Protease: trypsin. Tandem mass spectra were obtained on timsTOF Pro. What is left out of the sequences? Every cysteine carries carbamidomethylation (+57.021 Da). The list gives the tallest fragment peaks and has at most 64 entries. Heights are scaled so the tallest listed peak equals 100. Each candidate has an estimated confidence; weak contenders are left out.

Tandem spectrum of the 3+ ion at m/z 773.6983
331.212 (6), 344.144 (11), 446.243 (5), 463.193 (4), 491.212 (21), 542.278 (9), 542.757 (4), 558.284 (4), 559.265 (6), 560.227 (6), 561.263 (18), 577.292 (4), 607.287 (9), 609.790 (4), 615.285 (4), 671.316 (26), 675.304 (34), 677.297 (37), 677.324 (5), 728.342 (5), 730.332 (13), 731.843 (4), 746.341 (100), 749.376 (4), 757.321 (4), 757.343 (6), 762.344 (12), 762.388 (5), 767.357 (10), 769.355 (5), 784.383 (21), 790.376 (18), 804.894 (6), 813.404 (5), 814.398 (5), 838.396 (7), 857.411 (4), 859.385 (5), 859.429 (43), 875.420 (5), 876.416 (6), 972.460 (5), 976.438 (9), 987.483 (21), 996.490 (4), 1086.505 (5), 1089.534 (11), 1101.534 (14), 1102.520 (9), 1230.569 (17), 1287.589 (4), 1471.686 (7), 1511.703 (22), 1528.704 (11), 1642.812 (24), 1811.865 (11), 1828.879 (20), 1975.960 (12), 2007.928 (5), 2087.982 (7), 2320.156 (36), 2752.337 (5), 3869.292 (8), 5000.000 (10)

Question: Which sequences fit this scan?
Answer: DVEFWLGEIENQLANDDVGR
Confidence: 99%

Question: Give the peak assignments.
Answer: 331.212 = y3+ | 344.144 = b3+ | 446.243 = y4+ | 491.212 = b4+ | 542.757 = y10-NH3++ | 561.263 = y5+ | 607.287 = y11-NH3++ | 675.304 = y6+ | 677.297 = b5+ | 728.342 = y7-H2O+ | 746.341 = y7+ | 790.376 = b6+ | 813.404 = y15-NH3++ | 859.429 = y8+ | 976.438 = b8+ | 987.483 = y9+ | 1089.534 = b9+ | 1101.534 = y10+ | 1102.520 = y19++ | 1230.569 = y11+ | 1511.703 = y14-H2O+ | 1642.812 = y15+ | 1811.865 = y16-NH3+ | 1828.879 = y16+ | 1975.960 = y17+ | 2087.982 = b18+

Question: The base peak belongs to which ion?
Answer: The ion y7+ gives the peak at m/z 746.341; it corresponds to the last 7 residues (ANDDVGR), charge 1+.

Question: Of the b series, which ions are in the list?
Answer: b3, b4, b5, b6, b8, b9 and b18.

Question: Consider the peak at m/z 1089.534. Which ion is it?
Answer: m/z 1089.534 is assigned as b9+, that is, the first 9 residues (DVEFWLGEI), charge 1+.